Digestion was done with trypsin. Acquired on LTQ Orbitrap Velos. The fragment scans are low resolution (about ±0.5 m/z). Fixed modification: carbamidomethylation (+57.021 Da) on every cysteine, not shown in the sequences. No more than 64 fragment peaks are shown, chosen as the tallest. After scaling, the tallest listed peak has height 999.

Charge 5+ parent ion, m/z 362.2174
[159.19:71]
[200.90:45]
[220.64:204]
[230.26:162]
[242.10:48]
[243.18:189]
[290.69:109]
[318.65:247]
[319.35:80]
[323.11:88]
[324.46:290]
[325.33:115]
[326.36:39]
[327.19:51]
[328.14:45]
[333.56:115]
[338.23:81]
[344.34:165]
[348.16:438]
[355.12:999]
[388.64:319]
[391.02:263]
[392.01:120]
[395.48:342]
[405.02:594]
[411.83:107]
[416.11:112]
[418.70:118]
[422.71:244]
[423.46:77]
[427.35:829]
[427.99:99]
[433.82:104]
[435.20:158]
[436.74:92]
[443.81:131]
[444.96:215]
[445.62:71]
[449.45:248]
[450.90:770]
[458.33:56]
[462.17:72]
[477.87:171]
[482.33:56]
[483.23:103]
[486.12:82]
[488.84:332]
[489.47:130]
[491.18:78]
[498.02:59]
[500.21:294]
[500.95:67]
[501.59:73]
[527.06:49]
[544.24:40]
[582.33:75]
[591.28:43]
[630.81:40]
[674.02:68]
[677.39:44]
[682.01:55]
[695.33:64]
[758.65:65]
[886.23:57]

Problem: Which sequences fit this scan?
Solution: TKIDWNKILSYKIGK
Confidence in the match: 99%

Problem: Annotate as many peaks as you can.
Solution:
695.33  y6
348.16  y6++
405.02  y7++
582.33  y10++
388.64  y10+++
450.90  y11+++
230.26  b2
458.33  b4
443.81  b7++
500.21  b8++
682.01  b11++
427.35  y4-H2O
677.39  y6-H2O

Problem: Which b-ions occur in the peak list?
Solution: b2, b4, b7, b8 and b11.

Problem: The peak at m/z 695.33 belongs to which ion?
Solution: The ion at m/z 695.33 is y6, corresponding to the last 6 residues (SYKIGK), charge 1+.

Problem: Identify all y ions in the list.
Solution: y6, y7, y10 and y11.